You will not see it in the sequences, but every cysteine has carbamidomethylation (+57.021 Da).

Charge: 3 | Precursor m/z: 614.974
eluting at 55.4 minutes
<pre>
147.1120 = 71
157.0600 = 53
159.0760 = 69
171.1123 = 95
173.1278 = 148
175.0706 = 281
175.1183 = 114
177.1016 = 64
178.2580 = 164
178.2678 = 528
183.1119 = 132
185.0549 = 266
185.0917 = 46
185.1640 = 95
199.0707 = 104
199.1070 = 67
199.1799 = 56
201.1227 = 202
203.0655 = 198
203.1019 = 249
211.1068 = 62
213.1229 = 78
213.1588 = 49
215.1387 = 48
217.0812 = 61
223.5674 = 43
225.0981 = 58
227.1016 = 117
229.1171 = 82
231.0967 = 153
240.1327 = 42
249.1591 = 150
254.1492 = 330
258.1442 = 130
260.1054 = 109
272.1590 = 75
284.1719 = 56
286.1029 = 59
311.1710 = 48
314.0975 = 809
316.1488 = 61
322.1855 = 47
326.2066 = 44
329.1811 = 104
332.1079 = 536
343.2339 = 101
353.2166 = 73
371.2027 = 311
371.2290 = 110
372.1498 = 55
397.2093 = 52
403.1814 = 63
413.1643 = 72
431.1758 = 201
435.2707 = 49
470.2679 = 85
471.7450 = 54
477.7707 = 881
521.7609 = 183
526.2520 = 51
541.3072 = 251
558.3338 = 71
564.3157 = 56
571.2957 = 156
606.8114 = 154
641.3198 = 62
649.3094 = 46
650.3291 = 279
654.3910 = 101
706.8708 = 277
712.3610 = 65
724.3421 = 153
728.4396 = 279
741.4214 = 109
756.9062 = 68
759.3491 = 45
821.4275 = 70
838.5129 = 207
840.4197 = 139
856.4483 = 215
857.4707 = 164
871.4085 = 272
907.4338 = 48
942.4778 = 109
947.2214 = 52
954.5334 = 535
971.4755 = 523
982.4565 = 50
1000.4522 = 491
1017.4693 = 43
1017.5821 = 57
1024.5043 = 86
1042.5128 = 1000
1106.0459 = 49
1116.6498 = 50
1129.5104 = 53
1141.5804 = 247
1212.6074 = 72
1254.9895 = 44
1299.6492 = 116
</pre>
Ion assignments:
- y1+, 147.1120
- internal SA, 159.0760
- internal AV, 171.1123
- internal LS-CO, 173.1278
- a2+, 175.0706
- y3-H2O++, 177.1016
- internal LS-H2O, 183.1119
- b2-H2O+, 185.0549
- internal VL-CO, 185.1640
- internal SE-H2O, 199.0707
- internal LS, 201.1227
- b2+, 203.0655
- internal EV-H2O, 211.1068
- internal VL, 213.1588
- internal SE, 217.0812
- internal SH, 225.0981
- internal EV, 229.1171
- internal SAV-H2O, 240.1327
- internal LSA-H2O, 254.1492
- internal SAV, 258.1442
- internal LSA, 272.1590
- y2+, 284.1719
- b3-H2O+, 314.0975
- internal SEV, 316.1488
- internal SAVA, 329.1811
- b3+, 332.1079
- y3+, 371.2027
- internal VLSA, 371.2290
- a4+, 403.1814
- b4-H2O+, 413.1643
- b4+, 431.1758
- y4+, 470.2679
- y10++, 521.7609
- b5-H2O+, 526.2520
- y5+, 541.3072
- y11++, 571.2957
- y12++, 606.8114
- y13-H2O++, 641.3198
- y13++, 650.3291
- y6+, 654.3910
- y14++, 706.8708
- y7+, 741.4214
- y8+, 856.4483
- y9+, 971.4755
- y10-H2O+, 1024.5043
- y10+, 1042.5128
- y11+, 1141.5804
- y12+, 1212.6074
- y13+, 1299.6492
Proposed peptides:
1) DSEVLSAVADDSLAVSHK [confident, 99%]
Modifications: none
Chemical formula: C77H127N21O31
Explained intensity: 57%
Cleavages seen: 16 of 17
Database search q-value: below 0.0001
Source protein: Ankyrin 2 (ANK2, A0A2I3MZ30)
Protein positions: 2425-2442
Likely interfering peptide: TEEFCEIFR (2+, m/z 615.78): y1+ 175.1183, b2+ 231.0967, y2+ 322.1855, y3+ 435.2707, y4+ 564.3157, y5+ 724.3421, y6+ 871.4085, y7+ 1000.4522

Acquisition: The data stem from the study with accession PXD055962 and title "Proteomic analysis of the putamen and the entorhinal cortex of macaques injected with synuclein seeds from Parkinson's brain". Sample details: organism: Papio (baboon). Protease for the digest: trypsin. How were the spectra acquired? On Orbitrap Fusion Lumos, using HCD.